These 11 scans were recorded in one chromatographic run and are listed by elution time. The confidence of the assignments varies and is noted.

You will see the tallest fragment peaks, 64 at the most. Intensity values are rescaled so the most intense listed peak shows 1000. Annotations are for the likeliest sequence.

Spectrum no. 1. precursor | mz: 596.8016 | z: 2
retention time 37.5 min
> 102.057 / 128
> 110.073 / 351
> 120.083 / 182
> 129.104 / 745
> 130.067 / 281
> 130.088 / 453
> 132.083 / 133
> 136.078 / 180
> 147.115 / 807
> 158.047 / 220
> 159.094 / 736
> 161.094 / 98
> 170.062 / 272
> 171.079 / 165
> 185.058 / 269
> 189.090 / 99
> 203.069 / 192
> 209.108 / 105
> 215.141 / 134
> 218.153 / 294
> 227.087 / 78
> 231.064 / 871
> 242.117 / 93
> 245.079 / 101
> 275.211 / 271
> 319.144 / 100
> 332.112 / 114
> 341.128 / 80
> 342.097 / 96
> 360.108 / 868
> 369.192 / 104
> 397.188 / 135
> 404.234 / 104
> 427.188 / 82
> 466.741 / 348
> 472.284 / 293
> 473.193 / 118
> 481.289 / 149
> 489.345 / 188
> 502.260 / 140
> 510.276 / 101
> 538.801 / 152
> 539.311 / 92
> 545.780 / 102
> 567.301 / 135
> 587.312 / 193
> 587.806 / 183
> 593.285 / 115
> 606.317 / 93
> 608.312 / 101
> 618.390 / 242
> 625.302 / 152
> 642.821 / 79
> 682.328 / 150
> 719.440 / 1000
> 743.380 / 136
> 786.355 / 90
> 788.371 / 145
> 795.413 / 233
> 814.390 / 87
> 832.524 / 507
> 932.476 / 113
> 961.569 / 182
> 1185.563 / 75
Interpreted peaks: 110.073 is Imm-H; 129.104 is y1-H2O; 130.088 is y1-NH3; 136.078 is Imm-Y; 147.115 is y1; 159.094 is Imm-W; 161.094 is a2; 171.079 is b2-H2O; 189.090 is b2; 218.153 is y2; 242.117 is b3-H2O; 369.192 is a4; 397.188 is b4; 404.234 is y3; 466.741 is y7++; 502.260 is y8++; 510.276 is b5; 545.780 is y9++; 567.301 is y4; 625.302 is b6; 682.328 is y5; 788.371 is b7; 795.413 is y6; 932.476 is y7
Proposed sequence: TSAHLDYWAK with an M+1 precursor
Confidence: 99%
Theoretical neutral mass: 1190.5720 Da; Intensity explained: 41%; Neutral mass: 1191.589 Da (M+1 peak)

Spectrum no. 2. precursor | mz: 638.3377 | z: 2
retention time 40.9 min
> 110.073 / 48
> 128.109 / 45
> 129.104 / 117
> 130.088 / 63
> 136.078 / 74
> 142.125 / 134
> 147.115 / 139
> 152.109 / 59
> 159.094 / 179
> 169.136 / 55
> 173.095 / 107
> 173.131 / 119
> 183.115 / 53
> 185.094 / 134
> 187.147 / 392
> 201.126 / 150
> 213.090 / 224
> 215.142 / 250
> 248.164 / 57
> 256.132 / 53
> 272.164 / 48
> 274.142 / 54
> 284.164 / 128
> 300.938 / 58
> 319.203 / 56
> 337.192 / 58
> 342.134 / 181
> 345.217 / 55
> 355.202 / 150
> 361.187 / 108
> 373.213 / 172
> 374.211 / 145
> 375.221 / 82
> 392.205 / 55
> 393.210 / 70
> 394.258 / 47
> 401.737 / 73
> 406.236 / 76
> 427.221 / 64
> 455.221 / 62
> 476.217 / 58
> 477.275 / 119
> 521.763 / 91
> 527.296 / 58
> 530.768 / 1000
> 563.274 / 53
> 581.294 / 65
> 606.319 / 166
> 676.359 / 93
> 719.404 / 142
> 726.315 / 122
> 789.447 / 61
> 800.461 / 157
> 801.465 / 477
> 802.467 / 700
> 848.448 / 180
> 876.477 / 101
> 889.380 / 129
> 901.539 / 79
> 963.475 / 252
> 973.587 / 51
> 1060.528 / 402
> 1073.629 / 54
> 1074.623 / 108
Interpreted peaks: 129.104 is y1-H2O; 130.088 is y1-NH3; 147.115 is y1; 187.147 is a2; 215.142 is b2; 248.164 is y2; 319.203 is y3; 342.134 is int(PDE); 406.236 is y4; 427.221 is b4; 455.221 is int(PDEL); 477.275 is y5; 521.763 is y10-H2O++; 530.768 is y10++; 581.294 is y11++; 606.319 is y6; 719.404 is y7; 848.448 is y8; 963.475 is y9; 1060.528 is y10
Proposed sequence: LTPDELEASATK with an M+1 precursor
Confidence: 99%
Theoretical neutral mass: 1273.6402 Da; Intensity explained: 43%; Neutral mass: 1274.661 Da (M+1 peak)

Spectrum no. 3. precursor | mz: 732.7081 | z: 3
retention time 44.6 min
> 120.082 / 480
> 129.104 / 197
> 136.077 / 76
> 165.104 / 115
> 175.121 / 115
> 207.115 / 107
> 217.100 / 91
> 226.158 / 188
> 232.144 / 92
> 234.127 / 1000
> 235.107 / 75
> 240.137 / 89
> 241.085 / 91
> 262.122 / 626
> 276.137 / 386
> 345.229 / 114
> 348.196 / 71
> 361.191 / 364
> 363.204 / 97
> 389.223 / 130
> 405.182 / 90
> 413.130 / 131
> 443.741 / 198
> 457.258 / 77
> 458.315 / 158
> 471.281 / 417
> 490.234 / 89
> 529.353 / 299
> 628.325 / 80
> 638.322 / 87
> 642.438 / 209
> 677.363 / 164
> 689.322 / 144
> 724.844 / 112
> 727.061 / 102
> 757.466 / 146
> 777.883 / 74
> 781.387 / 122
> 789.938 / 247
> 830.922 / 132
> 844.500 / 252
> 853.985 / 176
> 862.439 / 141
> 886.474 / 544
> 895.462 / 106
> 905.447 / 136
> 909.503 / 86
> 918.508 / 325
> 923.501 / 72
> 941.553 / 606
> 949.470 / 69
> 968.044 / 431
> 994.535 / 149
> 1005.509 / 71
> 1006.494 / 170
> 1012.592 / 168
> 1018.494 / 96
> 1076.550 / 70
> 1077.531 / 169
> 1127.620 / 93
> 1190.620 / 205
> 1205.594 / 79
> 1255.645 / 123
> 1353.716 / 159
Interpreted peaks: 120.082 is Imm-F; 175.121 is y1; 207.115 is a2; 217.100 is b2-H2O; 405.182 is b4-H2O; 457.258 is y4; 628.325 is y6; 689.322 is y14++; 724.844 is y15++; 781.387 is y16++; 830.922 is y17++; 862.439 is y8; 949.470 is y9; 1205.594 is y12
Proposed sequence: SFSTIVLAGDNAASPHGNPGQR
Confidence: 99%
Theoretical neutral mass: 2195.0719 Da; Intensity explained: 15%; Neutral mass: 2195.102 Da

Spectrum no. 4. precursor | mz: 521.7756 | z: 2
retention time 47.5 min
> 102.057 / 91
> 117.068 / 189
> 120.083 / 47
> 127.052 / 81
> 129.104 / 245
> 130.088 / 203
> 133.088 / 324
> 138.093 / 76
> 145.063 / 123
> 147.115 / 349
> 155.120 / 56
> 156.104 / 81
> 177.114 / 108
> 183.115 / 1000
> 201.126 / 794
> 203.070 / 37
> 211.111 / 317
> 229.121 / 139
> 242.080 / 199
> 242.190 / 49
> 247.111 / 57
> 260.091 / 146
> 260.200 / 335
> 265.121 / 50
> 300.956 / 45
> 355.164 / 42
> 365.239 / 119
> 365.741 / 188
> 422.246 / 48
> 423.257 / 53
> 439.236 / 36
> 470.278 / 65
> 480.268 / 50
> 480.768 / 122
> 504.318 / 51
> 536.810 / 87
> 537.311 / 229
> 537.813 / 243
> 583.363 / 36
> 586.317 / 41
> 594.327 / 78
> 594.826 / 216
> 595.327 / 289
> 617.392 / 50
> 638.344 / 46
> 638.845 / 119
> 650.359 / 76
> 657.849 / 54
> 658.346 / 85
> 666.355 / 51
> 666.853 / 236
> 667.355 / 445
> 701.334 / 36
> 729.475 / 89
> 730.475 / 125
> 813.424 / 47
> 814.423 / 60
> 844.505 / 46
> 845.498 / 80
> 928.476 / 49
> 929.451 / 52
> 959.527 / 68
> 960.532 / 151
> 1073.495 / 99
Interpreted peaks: 102.057 is a1; 120.083 is Imm-F; 129.104 is y1-H2O; 130.088 is y1-NH3; 147.115 is y1; 201.126 is a2; 211.111 is b2-H2O; 229.121 is b2; 242.190 is y2-H2O; 260.200 is y2; 650.359 is y5; 813.424 is y6; 814.423 is y6 M+1
Proposed sequence: EVYNFELK with an M+1 precursor
Confidence: 30%
Not ruled out: EYVDIFQK with an M+1 precursor, probability 25%
Different peptides fit this precursor.
Neutral mass: 1041.537 Da (M+1 peak)

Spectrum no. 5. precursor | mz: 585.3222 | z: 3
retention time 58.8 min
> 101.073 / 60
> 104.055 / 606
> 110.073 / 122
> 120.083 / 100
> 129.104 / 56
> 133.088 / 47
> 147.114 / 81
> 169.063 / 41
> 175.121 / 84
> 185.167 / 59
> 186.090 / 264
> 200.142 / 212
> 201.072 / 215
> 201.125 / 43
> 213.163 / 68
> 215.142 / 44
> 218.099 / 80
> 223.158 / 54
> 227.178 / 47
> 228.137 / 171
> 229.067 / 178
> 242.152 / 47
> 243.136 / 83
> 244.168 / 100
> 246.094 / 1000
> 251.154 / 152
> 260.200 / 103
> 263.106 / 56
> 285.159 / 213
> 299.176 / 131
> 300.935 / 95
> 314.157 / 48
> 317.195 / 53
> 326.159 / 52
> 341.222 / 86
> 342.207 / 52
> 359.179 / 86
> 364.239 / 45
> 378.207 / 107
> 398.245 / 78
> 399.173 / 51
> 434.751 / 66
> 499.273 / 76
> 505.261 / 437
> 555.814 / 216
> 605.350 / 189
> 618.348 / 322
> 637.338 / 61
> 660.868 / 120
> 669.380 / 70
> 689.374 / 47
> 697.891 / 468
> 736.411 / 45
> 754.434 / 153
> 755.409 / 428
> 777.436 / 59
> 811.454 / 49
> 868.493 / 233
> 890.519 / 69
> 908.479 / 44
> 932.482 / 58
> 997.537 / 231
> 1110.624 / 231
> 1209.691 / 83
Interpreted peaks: 101.073 is Imm-Q; 104.055 is Imm-M; 110.073 is Imm-H; 175.121 is y1; 185.167 is int(VL-CO); 186.090 is int(GQ); 200.142 is int(NI-CO); 213.163 is int(VL); 215.142 is int(LE-CO); 218.099 is a2; 223.158 is int(LH-CO); 228.137 is int(NI); 229.067 is b2-NH3; 243.136 is int(LE); 246.094 is b2; 251.154 is int(LH); 285.159 is int(NIG); 299.176 is int(IGQ); 317.195 is y3; 341.222 is int(QVL); 342.207 is int(VLE); 359.179 is b3; 364.239 is int(LHI); 378.207 is y7++; 398.245 is int(IGQV); 399.173 is b4-NH3; 434.751 is y8++; 499.273 is y9++; 505.261 is y5; 555.814 is y10++; 605.350 is y11++; 618.348 is y6; 660.868 is y12-NH3++; 669.380 is y12++; 689.374 is y13-NH3++; 697.891 is y13++; 754.434 is y14++; 755.409 is y7; 811.454 is y15++; 868.493 is y8; 997.537 is y9; 1110.624 is y10; 1209.691 is y11
Proposed sequence: MNIGQVLELHIGMAAR with an M+1 precursor
Confidence: 99%
Theoretical neutral mass: 1751.9175 Da; Intensity explained: 84%; Neutral mass: 1752.945 Da (M+1 peak)

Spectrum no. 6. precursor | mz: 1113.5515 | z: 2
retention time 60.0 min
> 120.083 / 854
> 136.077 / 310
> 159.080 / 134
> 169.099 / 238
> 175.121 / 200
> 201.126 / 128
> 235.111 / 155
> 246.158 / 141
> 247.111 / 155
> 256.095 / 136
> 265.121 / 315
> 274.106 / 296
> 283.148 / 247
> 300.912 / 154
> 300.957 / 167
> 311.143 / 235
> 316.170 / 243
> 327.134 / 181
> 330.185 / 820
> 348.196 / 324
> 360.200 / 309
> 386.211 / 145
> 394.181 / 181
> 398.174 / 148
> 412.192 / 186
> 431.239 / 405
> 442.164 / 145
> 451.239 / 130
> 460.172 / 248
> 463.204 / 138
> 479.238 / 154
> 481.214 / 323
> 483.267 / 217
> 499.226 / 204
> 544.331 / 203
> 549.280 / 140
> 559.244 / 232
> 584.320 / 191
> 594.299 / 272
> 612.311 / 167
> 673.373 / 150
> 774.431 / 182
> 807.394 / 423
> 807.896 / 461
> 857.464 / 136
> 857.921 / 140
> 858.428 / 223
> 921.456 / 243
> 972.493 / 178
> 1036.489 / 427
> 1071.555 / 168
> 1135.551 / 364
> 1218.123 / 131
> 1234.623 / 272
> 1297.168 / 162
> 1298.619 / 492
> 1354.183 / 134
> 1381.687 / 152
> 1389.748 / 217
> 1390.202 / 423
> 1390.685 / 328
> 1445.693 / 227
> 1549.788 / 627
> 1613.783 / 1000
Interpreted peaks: 120.083 is Imm-F; 136.077 is Imm-Y; 169.099 is int(PA); 175.121 is y1; 201.126 is b2; 235.111 is int(SF); 246.158 is y2; 247.111 is int(YT-H2O); 265.121 is int(YT); 283.148 is int(FY-CO); 311.143 is int(FY); 316.170 is int(PAF); 330.185 is b3-H2O; 348.196 is b3; 360.200 is y3; 394.181 is int(FYT-H2O); 398.174 is int(SFY); 412.192 is int(FYT); 431.239 is y4; 479.238 is int(PAFY); 499.226 is int(SFYT); 544.331 is y5; 594.299 is b5-H2O; 612.311 is b5; 673.373 is y6; 807.394 is y14++; 807.896 is y14++ M+1; 857.464 is y8-CH4SO; 857.921 is y15++; 858.428 is y15++ M+1; 921.456 is y8; 972.493 is y9-CH4SO; 1036.489 is y9; 1071.555 is y10-CH4SO; 1135.551 is y10; 1234.623 is y11-CH4SO; 1298.619 is y11; 1381.687 is y12-CH4SO; 1445.693 is y12; 1549.788 is y14-CH4SO; 1613.783 is y14
Proposed sequence: LSFYTPAFYVDM(+15.99)TELANAR with an M+1 precursor
Confidence: 99%
Theoretical neutral mass: 2224.0511 Da; Intensity explained: 73%; Neutral mass: 2225.088 Da (M+1 peak)

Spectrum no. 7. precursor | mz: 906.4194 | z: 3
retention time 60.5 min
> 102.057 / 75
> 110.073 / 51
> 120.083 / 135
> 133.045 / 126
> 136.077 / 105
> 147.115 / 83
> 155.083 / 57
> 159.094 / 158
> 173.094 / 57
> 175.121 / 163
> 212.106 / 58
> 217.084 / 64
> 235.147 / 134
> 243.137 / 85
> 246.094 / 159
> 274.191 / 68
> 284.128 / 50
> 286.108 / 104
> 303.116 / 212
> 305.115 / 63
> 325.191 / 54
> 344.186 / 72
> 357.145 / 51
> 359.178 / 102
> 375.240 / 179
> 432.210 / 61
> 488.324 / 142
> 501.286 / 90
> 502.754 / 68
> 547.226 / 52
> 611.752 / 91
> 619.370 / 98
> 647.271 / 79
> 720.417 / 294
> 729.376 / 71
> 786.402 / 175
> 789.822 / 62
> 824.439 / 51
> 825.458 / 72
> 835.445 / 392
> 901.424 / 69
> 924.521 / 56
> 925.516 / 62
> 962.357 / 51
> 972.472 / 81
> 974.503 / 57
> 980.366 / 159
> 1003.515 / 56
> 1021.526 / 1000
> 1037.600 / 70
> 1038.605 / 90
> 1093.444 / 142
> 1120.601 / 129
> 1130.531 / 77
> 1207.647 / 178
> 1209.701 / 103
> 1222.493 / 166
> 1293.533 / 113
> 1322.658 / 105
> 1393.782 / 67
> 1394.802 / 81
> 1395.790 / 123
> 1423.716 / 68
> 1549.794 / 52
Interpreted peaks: 102.057 is Imm-E; 110.073 is Imm-H; 120.083 is Imm-F; 133.045 is Imm-C(cam); 155.083 is int(AT-H2O); 159.094 is Imm-W; 173.094 is int(AT); 175.121 is y1; 217.084 is int(SE); 243.137 is int(EL); 274.191 is y2; 375.240 is y3; 432.210 is b3; 488.324 is y4; 502.754 is y8-NH3++; 547.226 is b9++; 611.752 is b10++; 619.370 is y5; 647.271 is b11++; 720.417 is y6; 789.822 is b14-H2O++; 835.445 is y7; 962.357 is b8-H2O; 980.366 is b8; 1003.515 is y8-H2O; 1021.526 is y8; 1093.444 is b9; 1120.601 is y9; 1207.647 is y10; 1222.493 is b10; 1293.533 is b11; 1322.658 is y11; 1423.716 is y12
Proposed sequence: FFHC(+57.02)GDSELEATDSVWDTMLTVR with an M+1 precursor
Confidence: 99%
Theoretical neutral mass: 2715.1945 Da; Intensity explained: 64%; Neutral mass: 2716.236 Da (M+1 peak)

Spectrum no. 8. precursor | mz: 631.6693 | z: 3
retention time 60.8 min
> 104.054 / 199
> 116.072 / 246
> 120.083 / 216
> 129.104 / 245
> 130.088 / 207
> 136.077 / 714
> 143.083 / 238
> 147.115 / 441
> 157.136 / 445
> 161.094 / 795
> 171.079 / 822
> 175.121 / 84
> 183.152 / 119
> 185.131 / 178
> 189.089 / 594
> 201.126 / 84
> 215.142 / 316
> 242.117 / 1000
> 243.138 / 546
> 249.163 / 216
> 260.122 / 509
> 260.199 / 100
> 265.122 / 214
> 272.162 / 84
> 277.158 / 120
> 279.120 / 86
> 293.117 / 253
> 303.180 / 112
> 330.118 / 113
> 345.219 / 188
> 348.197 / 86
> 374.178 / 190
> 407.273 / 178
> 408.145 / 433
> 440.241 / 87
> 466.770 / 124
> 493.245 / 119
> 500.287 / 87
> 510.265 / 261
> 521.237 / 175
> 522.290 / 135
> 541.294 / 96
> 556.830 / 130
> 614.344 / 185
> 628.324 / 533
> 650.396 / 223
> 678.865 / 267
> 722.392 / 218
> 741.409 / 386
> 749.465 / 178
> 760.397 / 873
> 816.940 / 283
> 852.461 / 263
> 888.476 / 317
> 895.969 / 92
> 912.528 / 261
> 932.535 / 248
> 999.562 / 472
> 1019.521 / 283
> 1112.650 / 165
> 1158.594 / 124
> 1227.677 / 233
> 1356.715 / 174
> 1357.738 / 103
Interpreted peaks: 120.083 is Imm-F; 129.104 is y1-H2O; 130.088 is y1-NH3; 136.077 is Imm-Y; 147.115 is y1; 157.136 is int(AI-CO); 161.094 is a2; 171.079 is b2-H2O; 185.131 is int(AI); 189.089 is b2; 201.126 is int(LS); 242.117 is b3-H2O; 249.163 is int(IY-CO); 260.199 is y2; 265.122 is int(YE-CO); 272.162 is int(SAI); 277.158 is int(IY); 293.117 is int(YE); 348.197 is int(AIY); 407.273 is y3; 408.145 is int(YED); 500.287 is y8++; 556.830 is y9++; 614.344 is y10++; 650.396 is y5; 678.865 is y11++; 749.465 is y6; 760.397 is y12++; 816.940 is y13++; 852.461 is y14++; 895.969 is y15++; 912.528 is y7; 999.562 is y8; 1112.650 is y9; 1227.677 is y10; 1356.715 is y11
Proposed sequence: TSAIYEDLSYVKDFIK with an M+1 precursor
Confidence: 99%
Theoretical neutral mass: 1890.9615 Da; Intensity explained: 65%; Neutral mass: 1891.986 Da (M+1 peak)

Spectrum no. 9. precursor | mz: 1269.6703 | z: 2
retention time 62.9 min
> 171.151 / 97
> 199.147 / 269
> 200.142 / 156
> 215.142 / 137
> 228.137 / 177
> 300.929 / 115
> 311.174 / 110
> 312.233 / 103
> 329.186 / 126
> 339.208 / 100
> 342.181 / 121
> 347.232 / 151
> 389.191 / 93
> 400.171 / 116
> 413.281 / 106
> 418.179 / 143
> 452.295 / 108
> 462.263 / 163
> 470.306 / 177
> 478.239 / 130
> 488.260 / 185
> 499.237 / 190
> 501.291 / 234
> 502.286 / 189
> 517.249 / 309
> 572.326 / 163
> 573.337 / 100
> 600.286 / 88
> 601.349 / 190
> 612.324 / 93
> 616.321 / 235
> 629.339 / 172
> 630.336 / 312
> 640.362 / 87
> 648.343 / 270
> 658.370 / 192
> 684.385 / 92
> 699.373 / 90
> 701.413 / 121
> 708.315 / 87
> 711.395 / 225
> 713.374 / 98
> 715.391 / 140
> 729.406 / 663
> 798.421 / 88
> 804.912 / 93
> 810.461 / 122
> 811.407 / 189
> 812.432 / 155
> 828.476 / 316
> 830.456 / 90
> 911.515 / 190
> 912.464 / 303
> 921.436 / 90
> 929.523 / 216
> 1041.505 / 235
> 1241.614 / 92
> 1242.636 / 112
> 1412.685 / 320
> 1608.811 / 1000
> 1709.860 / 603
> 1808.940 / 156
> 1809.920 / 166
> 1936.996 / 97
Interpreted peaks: 171.151 is a2; 199.147 is b2; 215.142 is int(IT); 228.137 is int(GAV); 312.233 is b3; 329.186 is int(GAVT); 347.232 is y3; 413.281 is b4; 452.295 is b5-H2O; 462.263 is y4; 470.306 is b5; 601.349 is b6; 630.336 is y5-H2O; 640.362 is b7-H2O; 648.343 is y5; 658.370 is b7; 701.413 is a8; 711.395 is b8-H2O; 729.406 is b8; 804.912 is y14++; 810.461 is b9-H2O; 811.407 is y6; 828.476 is b9; 911.515 is b10-H2O; 912.464 is y7; 929.523 is b10; 1041.505 is y8; 1241.614 is y10; 1412.685 is y12; 1608.811 is y14; 1709.860 is y15; 1808.940 is y16; 1936.996 is y18
Proposed sequence: VVITGMGAVTPVGNTVETYWDSLK with an M+1 precursor
Confidence: 99%
Theoretical neutral mass: 2536.2883 Da; Intensity explained: 64%; Neutral mass: 2537.326 Da (M+1 peak)

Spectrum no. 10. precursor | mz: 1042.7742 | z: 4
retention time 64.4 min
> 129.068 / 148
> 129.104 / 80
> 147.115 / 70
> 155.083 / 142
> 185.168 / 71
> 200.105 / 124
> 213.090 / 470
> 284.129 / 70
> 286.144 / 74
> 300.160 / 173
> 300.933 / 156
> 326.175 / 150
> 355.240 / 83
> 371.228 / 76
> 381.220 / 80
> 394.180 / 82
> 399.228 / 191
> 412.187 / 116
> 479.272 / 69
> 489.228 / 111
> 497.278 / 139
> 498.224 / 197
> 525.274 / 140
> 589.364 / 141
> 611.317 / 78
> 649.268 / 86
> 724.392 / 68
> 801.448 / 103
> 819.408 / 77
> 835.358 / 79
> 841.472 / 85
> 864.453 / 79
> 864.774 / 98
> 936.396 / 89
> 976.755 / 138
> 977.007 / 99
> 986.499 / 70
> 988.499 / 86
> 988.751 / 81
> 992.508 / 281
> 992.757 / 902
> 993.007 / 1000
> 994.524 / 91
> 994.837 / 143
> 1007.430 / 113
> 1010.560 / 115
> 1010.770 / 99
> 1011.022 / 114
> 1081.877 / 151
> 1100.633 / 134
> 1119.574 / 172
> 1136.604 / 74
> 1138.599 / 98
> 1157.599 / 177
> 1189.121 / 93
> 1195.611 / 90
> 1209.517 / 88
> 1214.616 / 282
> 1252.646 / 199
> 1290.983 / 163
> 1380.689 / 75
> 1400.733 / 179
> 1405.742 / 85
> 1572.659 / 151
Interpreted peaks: 129.068 is b2; 129.104 is y1-H2O; 147.115 is y1; 200.105 is b3; 394.180 is b5-H2O; 412.187 is b5; 497.278 is a6; 525.274 is b6; 589.364 is y5; 801.448 is y7; 841.472 is y16++; 864.453 is y24+++; 992.508 is y37++++; 992.757 is y37++++ M+1; 993.007 is y37++++ M+2; 1081.877 is y30+++; 1100.633 is y10; 1119.574 is y31+++; 1195.611 is y33+++; 1214.616 is y34+++; 1252.646 is y23++
Proposed sequence: AGAPDIGDILFDAGFDSKEEAM(+15.99)AFGVRPGDSIVPDVETIK with an M+2 precursor
Confidence: 90%
Theoretical neutral mass: 4165.0202 Da; Intensity explained: 47%; Neutral mass: 4167.068 Da (M+2 peak)

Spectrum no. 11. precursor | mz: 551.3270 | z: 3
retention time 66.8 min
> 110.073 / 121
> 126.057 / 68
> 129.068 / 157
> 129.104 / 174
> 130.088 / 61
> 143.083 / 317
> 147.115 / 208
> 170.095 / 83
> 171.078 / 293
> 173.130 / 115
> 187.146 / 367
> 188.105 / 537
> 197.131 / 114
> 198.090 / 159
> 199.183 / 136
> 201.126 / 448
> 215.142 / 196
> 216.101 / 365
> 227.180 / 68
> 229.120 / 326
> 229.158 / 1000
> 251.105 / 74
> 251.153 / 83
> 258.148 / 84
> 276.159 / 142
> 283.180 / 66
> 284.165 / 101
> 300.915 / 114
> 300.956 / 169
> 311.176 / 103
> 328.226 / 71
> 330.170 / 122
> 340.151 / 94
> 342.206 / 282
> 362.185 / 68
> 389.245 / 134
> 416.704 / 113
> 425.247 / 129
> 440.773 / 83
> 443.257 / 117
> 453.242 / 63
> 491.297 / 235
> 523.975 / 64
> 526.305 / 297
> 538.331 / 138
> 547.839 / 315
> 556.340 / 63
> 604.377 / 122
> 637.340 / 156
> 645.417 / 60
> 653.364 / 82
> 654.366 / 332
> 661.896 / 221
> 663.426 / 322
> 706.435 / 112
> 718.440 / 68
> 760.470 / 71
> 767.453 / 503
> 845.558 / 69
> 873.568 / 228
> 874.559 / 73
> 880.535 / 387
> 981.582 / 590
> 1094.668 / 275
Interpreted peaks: 110.073 is Imm-H; 129.104 is y1-H2O; 130.088 is y1-NH3; 147.115 is y1; 187.146 is int(TL-CO); 188.105 is a2; 197.131 is int(TL-H2O); 198.090 is b2-H2O; 199.183 is int(IL-CO); 201.126 is int(LD-CO); 215.142 is int(TL); 216.101 is b2; 227.180 is int(IL); 229.120 is int(LD); 251.153 is int(HL); 258.148 is y2-H2O; 276.159 is y2; 311.176 is b3-H2O; 328.226 is int(ILT); 330.170 is int(TLD); 342.206 is int(LDI); 389.245 is y3; 440.773 is y7++; 443.257 is int(TLDI); 491.297 is y8++; 526.305 is y4; 547.839 is y9++; 604.377 is y10++; 637.340 is y5-NH3; 653.364 is b6-NH3; 654.366 is y5; 661.896 is y11++; 718.440 is y12++; 767.453 is y6; 880.535 is y7; 981.582 is y8; 1094.668 is y9
Proposed sequence: NTLDILTLLQHLEK with an M+1 precursor
Confidence: 99%
Theoretical neutral mass: 1649.9352 Da; Intensity explained: 66%; Neutral mass: 1650.959 Da (M+1 peak)

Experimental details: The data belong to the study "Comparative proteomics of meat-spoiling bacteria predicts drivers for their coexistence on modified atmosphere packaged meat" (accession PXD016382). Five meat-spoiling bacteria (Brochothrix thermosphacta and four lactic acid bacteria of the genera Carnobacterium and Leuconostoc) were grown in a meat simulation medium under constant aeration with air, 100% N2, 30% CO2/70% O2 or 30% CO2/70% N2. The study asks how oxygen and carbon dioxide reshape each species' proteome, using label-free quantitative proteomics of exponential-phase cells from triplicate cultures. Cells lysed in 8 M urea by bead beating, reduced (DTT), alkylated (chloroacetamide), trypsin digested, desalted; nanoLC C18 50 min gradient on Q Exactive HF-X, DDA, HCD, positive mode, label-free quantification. Experimental condition: material: bacterial cells; medium: meat simulation medium; time: exponential growth phase. The digest was prepared with trypsin. MS/MS on Q Exactive HF-X, fragmentation by HCD.